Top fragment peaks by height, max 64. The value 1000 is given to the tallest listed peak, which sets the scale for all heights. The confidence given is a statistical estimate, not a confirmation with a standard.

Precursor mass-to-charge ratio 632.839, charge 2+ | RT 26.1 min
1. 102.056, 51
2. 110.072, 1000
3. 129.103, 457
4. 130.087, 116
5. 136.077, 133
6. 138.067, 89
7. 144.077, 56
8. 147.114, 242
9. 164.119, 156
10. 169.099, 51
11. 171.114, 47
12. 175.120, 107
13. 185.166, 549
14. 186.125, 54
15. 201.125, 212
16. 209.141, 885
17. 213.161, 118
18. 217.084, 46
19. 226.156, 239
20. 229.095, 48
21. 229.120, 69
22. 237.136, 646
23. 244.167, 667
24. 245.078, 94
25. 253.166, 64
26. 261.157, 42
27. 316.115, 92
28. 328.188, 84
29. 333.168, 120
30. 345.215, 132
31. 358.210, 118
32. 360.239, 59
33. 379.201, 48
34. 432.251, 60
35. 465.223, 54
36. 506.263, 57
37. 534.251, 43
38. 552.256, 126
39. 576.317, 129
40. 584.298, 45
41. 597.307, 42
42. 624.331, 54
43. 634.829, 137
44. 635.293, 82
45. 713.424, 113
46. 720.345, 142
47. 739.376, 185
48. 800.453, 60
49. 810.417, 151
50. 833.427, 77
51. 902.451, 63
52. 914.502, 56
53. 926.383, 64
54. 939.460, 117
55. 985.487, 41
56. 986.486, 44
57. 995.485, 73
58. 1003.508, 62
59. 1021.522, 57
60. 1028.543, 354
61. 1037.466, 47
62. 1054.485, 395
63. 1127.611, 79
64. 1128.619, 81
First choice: HVNNSPALSTPK
ID confidence: 0.99
Monoisotopic mass: 1263.6571 Da
Matched intensity: 63%
Protein: t-SNARE syntaxin (CAALFM_C100660CA, Q5ABD1)
Location: 29-40
Organism: Candida albicans
Observed mass: 1263.663 Da
Residues whose order the peaks leave open: P6-A7
Ions assigned:
imm H: 110.072
y1-H2O: 129.103
y1-NH3: 130.087
y1: 147.114
PA internal: 169.099
LS internal: 201.125
a2: 209.141
y2-H2O: 226.156
NN internal: 229.095
b2: 237.136
y2: 244.167
y3-NH3: 328.188
b3-H2O: 333.168
y3: 345.215
y4: 432.251
b4: 465.223
y10-NH3 2+: 506.263
b5: 552.256
parent-NH3 2+: 624.331
y7: 713.424
b7: 720.345
y8: 800.453
b8: 833.427
b9-H2O: 902.451
y9: 914.502
b10-H2O: 1003.508
y10: 1028.543
y11: 1127.611
y11 M+1: 1128.619
Looks chimeric with: VIDEAYSEGRK/2 at m/z 633.82, with b2 213.161, y3 360.239, y5 576.317, y6 739.376, y7 810.417, y8 939.460, y9 1054.485

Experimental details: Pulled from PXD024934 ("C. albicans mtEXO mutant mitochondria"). Sample source (organism): Candida albicans. Experimental condition: material: isolated mitochondria; extract: FASP trypsin digest. Cleaved with trypsin. Acquisition: HCD on LTQ Orbitrap Elite.